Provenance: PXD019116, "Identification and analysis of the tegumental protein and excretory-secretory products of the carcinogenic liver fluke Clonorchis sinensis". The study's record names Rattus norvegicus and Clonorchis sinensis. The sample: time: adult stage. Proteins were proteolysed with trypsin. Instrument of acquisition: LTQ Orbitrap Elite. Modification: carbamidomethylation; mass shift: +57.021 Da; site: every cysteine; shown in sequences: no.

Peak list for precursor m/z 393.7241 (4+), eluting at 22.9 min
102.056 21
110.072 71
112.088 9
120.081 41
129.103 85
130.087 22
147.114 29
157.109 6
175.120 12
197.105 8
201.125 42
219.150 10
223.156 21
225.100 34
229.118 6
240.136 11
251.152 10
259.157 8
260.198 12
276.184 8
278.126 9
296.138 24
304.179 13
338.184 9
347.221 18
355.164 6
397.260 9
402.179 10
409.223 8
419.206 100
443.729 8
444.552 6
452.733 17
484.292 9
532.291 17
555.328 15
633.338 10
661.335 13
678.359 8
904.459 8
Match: RFDLEKDIASHIK
Confidence in the match: confident, 99%
PTMs: none; Calculated monoisotopic mass: 1570.8467 Da; Precursor error: +13.1 ppm; Explained intensity: 89%; Taxon: Clonorchis sinensis; Measured neutral mass: 1570.867 Da; Residues whose order the peaks leave open: R1-F2, K6-D7
Assignments: {"419.206": "b3", "129.103": "y1-H2O", "110.072": "imm. H", "201.125": "int DL-CO", "120.081": "imm. F", "225.100": "int SH", "147.114": "y1", "296.138": "int ASH", "130.087": "y1-NH3", "102.056": "imm. E", "223.156": "int HI-CO", "532.291": "b4", "452.733": "b7^2+", "555.328": "y5", "304.179": "b2", "661.335": "b5", "260.198": "y2", "633.338": "a5", "402.179": "b3-NH3", "251.152": "int HI", "338.184": "int SHI", "484.292": "y4", "112.088": "imm. R-NH3", "397.260": "y3", "278.126": "int ASH-H2O", "276.184": "a2", "443.729": "b7-H2O^2+", "409.223": "int IASH", "197.105": "int SH-CO", "904.459": "b7", "229.118": "int DL"}